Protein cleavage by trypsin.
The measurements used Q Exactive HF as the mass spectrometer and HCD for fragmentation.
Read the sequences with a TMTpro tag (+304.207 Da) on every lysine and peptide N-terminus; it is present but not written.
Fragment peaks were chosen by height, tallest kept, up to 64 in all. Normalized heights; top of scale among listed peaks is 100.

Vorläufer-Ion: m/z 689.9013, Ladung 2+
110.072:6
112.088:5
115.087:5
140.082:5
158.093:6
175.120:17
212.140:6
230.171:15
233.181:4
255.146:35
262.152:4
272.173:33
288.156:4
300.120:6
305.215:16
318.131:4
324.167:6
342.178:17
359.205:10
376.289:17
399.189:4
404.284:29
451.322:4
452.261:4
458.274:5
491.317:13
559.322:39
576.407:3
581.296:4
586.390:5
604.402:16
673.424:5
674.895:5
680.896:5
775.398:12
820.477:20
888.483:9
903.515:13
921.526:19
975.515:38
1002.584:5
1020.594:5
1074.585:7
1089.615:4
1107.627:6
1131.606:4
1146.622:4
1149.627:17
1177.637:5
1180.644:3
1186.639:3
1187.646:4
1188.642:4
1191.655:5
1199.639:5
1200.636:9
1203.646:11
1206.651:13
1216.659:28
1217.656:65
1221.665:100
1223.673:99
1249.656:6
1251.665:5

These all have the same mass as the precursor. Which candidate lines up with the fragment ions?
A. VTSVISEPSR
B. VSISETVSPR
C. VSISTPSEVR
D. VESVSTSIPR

Option B. b and y ions matched to peaks: 6 for A, 15 for B, 7 for C and 5 for D.

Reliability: confident
What each peak is: imm. R-NH3 112.088; y1-NH3 158.093; y1 175.120; y2-NH3 255.146; y2 272.173; int SIS 288.156; int SET-H2O 300.120; tag ion 305.215; int SET 318.131; y3-NH3 342.178; y3 359.205; a1 376.289; b1 404.284; y4 458.274; b2 491.317; y5 559.322; a3 576.407; b3-H2O 586.390; b3 604.402; b4-H2O 673.424; parent-H2O(2+) 680.896; y7 775.398; b5 820.477; y8 888.483; b6-H2O 903.515; b6 921.526; y9 975.515; b7-H2O 1002.584; b7 1020.594; b8-H2O 1089.615; b8 1107.627